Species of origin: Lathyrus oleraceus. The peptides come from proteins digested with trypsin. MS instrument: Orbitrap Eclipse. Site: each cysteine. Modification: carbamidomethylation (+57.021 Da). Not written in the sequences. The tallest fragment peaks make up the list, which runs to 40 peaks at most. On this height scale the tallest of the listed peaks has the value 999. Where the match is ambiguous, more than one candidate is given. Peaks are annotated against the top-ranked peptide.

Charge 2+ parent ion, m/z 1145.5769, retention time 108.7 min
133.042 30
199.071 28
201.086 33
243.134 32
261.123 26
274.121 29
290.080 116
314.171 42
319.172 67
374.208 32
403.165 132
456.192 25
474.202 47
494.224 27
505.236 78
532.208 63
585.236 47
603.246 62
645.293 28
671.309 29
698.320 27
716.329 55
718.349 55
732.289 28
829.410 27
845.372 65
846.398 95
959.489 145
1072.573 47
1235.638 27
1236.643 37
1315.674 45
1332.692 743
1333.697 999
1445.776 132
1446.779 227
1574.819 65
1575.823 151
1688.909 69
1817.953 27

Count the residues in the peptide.
20 residues long.

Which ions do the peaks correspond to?
y3: 319.172
y5: 505.236
y7: 718.349
y9: 959.489
y10: 1072.573
y11: 1235.638
y12: 1332.692
y13: 1445.776
y14: 1574.819
b2: 201.086
b3: 314.171
b4: 474.202
b5: 603.246
b6: 716.329
b7: 845.372
y12-NH3: 1315.674
b4-H2O: 456.192
b5-H2O: 585.236
b6-H2O: 698.320
EL internal: 243.134
PY internal: 261.123
LC internal: 274.121
CE internal: 290.080
LPY internal: 374.208
LCE internal: 403.165
CELE internal: 532.208
imm(C(cam)): 133.042
y11 isotope: 1236.643
y12 isotope: 1333.697
y13 isotope: 1446.779

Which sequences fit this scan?
EALCELELPYILQNVGEGSR
Estimated confidence: 0.99

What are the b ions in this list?
b2, b3, b4, b5, b6 and b7.

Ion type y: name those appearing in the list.
y3, y5, y7, y9, y10, y11, y12, y13 and y14.

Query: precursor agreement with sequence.
Referenced to the computed m/z of 1145.5728, the error is +3.6 ppm.

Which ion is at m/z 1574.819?
m/z 1574.819: y14, the last 14 residues (ELPYILQNVGEGSR), charge 1+.